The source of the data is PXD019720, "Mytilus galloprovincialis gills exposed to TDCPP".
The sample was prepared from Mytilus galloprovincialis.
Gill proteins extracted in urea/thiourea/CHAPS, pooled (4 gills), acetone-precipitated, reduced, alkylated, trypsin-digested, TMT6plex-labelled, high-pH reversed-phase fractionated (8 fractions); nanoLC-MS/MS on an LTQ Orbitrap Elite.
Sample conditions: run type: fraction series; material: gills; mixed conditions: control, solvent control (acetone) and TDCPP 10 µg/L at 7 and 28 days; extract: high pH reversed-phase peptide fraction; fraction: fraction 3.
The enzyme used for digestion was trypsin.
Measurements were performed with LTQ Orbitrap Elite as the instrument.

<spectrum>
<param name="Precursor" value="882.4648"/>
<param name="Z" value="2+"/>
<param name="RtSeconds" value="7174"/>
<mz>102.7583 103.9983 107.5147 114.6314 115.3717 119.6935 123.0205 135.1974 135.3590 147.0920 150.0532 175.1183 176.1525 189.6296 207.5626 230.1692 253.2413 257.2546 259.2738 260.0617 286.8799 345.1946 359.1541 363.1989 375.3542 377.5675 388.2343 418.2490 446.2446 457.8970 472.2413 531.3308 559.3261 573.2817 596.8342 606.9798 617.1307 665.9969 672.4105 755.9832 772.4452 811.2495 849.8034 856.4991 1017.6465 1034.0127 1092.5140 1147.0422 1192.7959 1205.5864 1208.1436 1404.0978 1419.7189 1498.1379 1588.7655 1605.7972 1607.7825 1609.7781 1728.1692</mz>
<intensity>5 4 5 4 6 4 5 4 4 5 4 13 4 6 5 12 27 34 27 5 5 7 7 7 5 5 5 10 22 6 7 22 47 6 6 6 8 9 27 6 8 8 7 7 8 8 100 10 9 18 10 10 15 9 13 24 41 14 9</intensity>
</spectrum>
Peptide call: (tmt)-DTLIPSSSLEESTR (prob. 0.99)
Mods: a TMT 6/10/11-plex tag on the N-terminus
Chemical formula: C71[13C]4H127N18[15N]O29
Theoretical neutral mass: 1762.9152 Da
Bonds covered: 7 of 13
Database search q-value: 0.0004
From protein: Gasdermin pore forming domain-containing protein (MGAL_10B018591, A0A8B6CLD1)
Organism: Mytilus galloprovincialis
Neutral mass: 1762.915 Da
Stretches of unproven order: P5-S6, S7-E11, S12-T13
Peaks accounted for: 175.1183 y1+ | 230.1692 tag ion | 345.1946 b1+ | 359.1541 int. PSSS | 363.1989 y3+ | 418.2490 a2+ | 446.2446 b2+ | 472.2413 int. PSSSL | 531.3308 a3+ | 559.3261 b3+ | 672.4105 b4+ | 856.4991 b6+ | 1092.5140 y10+ | 1205.5864 y11+ | 1419.7189 y13+